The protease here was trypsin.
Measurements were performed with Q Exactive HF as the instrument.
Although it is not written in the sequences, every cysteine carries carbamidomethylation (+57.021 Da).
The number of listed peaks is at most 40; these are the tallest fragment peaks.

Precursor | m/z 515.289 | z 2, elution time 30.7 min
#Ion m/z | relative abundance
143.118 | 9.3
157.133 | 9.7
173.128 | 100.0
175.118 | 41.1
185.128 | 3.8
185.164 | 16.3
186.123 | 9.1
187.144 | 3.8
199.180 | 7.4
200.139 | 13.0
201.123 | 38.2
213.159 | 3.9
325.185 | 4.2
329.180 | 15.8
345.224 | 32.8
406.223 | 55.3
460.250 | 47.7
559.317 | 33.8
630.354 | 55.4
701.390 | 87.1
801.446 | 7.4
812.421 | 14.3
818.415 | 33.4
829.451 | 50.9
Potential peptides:
* SLQAAVDAVR (prob. 0.99)
Mods: none | Molecular formula: C43H76N14O15 | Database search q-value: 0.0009 | Measured neutral mass: 1028.563 Da
Fragment ions: 175.118: y1, 345.224: y3, 460.250: y4, 559.317: y5, 630.354: y6, 701.390: y7, 829.451: y8, 201.123: b2, 329.180: b3, 812.421: y8-NH3, 406.223: y8-H2O++, 173.128: a2